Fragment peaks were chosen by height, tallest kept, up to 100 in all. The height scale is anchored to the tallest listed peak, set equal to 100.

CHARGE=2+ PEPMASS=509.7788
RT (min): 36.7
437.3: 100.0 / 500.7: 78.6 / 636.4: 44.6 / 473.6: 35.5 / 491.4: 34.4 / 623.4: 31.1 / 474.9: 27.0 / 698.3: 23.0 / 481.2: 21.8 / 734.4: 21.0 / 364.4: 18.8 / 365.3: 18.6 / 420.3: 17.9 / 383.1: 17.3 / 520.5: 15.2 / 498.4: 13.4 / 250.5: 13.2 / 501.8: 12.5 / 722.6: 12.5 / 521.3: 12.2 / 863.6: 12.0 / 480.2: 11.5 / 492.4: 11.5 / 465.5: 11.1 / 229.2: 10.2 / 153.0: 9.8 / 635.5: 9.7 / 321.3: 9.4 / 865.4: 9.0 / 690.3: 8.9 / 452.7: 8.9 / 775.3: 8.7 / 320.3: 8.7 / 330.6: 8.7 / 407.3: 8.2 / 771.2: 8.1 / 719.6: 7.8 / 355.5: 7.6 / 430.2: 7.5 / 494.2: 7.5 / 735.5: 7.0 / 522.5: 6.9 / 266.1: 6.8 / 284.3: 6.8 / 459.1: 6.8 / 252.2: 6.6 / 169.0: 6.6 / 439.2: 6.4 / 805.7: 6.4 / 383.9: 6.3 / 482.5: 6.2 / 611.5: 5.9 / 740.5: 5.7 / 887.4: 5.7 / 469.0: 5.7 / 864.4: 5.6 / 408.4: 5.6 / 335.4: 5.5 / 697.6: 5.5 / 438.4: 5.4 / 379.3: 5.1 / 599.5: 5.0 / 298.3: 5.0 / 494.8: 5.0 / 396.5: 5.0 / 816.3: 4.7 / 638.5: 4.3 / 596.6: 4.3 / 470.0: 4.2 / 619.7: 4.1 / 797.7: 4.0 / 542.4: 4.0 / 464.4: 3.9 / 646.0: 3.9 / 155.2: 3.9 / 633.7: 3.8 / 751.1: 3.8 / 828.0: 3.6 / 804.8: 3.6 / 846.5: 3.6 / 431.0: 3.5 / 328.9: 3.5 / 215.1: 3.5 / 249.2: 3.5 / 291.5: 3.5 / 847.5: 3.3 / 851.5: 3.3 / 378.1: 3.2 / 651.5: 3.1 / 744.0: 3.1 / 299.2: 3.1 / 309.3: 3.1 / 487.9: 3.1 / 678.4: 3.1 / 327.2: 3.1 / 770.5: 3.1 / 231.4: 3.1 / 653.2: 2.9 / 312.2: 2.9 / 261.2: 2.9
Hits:
1) GPEVDISAPK[+6.0201] | confident, 99%
Elemental formula: C38[13C]6H73N11O16
Theoretical neutral mass: 1017.5438 Da
Precursor mass error: -0.7 ppm
Matched intensity: 25%
Bonds covered: 6 of 9
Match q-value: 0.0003
Marked peaks: 153.0 y1, 321.3 y3, 636.4 y6, 155.2 b2, 284.3 b3, 383.1 b4, 498.4 b5, 698.3 b7, 846.5 y8-H2O, 266.1 b3-H2O, 480.2 b5-H2O, 481.2 y9++ or b5-NH3, 500.7 precursor-H2O++, 383.9 b4 isotope

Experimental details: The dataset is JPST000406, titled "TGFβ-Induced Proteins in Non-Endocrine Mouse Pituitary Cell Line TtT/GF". The specimen is from Mus musculus. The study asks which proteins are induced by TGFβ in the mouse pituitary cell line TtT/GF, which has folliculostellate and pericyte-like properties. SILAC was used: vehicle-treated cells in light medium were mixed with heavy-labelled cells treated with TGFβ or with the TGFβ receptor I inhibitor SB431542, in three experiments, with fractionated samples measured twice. Experimental condition: strain: TtT/GF; material: cultured cells; silac mix: vehicle (light) and SB431542 TGFβ receptor I inhibitor (heavy); fraction: fraction 3. The proteins underwent trypsin digestion. Spectrometer: LTQ Orbitrap. Low-resolution MS/MS; allow 0.5 m/z on fragment masses.